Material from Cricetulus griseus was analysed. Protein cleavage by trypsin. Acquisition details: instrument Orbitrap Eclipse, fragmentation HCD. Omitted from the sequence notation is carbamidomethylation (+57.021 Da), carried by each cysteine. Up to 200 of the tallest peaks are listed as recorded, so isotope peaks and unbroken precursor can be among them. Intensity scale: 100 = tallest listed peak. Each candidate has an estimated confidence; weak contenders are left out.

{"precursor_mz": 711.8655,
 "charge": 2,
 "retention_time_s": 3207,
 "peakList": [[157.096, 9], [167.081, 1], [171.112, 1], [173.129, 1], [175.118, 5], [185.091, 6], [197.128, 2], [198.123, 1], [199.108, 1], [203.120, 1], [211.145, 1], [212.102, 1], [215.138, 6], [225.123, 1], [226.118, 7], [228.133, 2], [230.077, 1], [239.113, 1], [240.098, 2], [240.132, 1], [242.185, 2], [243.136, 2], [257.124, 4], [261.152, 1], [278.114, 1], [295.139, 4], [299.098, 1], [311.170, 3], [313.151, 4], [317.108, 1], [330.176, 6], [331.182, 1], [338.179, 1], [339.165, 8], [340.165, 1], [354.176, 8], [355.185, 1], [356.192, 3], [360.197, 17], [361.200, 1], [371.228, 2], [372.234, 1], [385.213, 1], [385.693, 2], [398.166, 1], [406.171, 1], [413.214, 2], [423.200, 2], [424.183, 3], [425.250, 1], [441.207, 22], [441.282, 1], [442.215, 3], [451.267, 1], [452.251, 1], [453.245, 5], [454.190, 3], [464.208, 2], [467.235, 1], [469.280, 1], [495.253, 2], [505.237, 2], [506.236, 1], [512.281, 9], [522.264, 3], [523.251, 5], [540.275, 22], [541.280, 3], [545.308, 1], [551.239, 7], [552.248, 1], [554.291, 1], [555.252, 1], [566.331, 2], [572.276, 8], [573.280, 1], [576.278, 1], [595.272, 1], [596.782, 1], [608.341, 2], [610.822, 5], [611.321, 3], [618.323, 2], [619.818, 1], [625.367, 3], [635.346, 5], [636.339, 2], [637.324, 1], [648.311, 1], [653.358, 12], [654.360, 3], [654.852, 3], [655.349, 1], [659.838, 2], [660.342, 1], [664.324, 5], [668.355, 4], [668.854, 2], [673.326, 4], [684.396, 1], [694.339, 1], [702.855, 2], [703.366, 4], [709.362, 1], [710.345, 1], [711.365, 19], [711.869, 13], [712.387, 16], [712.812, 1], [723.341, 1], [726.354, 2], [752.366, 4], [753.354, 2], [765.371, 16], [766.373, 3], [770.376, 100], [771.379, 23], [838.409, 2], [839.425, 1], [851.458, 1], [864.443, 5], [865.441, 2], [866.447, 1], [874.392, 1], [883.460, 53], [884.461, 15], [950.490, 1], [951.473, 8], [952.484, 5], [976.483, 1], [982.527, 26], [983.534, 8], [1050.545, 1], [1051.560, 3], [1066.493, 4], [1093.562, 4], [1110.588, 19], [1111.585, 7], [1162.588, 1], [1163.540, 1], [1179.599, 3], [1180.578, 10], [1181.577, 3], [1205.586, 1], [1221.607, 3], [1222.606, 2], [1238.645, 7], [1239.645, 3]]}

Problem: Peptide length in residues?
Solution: 13 residues in total.

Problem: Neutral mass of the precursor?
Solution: A neutral mass of 1421.716 Da follows from (m/z − 1.00728) × 2.

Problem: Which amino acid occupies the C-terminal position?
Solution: Residue: arginine (R).

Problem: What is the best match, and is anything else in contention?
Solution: SPQQVLPTPDGQR
Match confidence: almost certain

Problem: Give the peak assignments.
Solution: y7 (770.376); y8 (883.460); y9 (982.527); y7 iso1 (771.379); b5 (540.275); b4 (441.207); y10 (1110.588); y3 (360.197); y8 iso1 (884.461); p(2+) (711.869); b6 (653.358); a2 (157.096); a5 (512.281); y5 (572.276); internal-PQQ (354.176); y9 iso1 (983.534); y10 iso1 (1111.585); internal-PQ (226.118); y11 (1238.645); b2 (185.091); y1 (175.118); y11-18(2+) (610.822); internal-PQQV (453.245); b5-17 (523.251); b6-18 (635.346); internal-QQ (257.124); b3 (313.151); y10-17 (1093.562); b3-18 (295.139); y6 (673.326); y7-18 (752.366); y12(2+) (668.355); a6 (625.367); y11 iso1 (1239.645); y11-17 (1221.607); b5 iso1 (541.280); b5-18 (522.264); b4-17 (424.183); b6 iso1 (654.360); b4 iso1 (442.215); y11-18(2+) iso1 (611.321); internal-QQV (356.192); b4-18 (423.200); y7-17 (753.354); b6-17 (636.339); y12(2+) iso1 (668.854); y12-17(2+) (659.838); a4 (413.214); internal-QV (228.133); y7(2+) (385.693); internal-PQQVL (566.331); y11-17 iso1 (1222.606); y3 iso1 (361.200); internal-PDGQ (398.166); y5 iso1 (573.280); b8 (851.458); y5-17 (555.252); internal-PT (199.108); internal-PT-28 (171.112); b2-18 (167.081); y12-17(2+) iso1 (660.342); internal-LP (211.145); internal-PQ-28 (198.123)

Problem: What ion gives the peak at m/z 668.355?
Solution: m/z 668.355 is y12(2+): the last 12 residues (PQQVLPTPDGQR), charge 2+.

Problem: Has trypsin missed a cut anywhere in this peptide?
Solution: No missed cleavages.

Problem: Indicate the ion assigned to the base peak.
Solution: Peak at m/z 770.376, assigned y7: the last 7 residues (PTPDGQR), charge 1+.